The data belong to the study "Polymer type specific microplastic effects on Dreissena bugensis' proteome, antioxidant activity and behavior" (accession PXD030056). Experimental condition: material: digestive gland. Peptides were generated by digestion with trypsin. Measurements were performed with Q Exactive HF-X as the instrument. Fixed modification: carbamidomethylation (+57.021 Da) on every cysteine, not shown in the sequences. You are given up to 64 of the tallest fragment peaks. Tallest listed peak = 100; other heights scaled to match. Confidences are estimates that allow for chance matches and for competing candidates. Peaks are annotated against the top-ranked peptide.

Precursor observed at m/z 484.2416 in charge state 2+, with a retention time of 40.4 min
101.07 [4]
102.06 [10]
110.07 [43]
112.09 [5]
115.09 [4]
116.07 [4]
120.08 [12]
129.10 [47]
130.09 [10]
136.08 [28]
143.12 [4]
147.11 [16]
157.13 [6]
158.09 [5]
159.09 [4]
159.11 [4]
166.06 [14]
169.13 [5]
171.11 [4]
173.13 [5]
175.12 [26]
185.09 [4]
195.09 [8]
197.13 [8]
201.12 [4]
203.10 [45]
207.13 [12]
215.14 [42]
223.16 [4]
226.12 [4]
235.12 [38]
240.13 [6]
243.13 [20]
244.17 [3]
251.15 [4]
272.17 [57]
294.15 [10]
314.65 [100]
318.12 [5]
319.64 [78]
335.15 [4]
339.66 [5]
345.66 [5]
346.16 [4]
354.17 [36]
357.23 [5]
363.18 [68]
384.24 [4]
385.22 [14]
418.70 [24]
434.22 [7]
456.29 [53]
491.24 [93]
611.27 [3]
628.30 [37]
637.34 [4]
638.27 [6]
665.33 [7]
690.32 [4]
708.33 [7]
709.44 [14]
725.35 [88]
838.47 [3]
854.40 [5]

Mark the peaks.
102.06: E immonium, 110.07: H immonium, 112.09: R-NH3 immonium, 158.09: y1-NH3, 175.12: y1, 195.09: int(HG), 207.13: int(PH-CO), 215.14: a2, 235.12: int(PH), 243.13: b2, 294.15: int(HGV), 314.65: y5²⁺, 318.12: y2-NH3, 335.15: y2, 363.18: y6²⁺, 418.70: y7-H2O²⁺, 434.22: y3, 491.24: y4, 611.27: y5-NH3, 628.30: y5, 708.33: y6-NH3, 725.35: y6, 854.40: y7

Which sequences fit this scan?
IEPHGVCR (very high)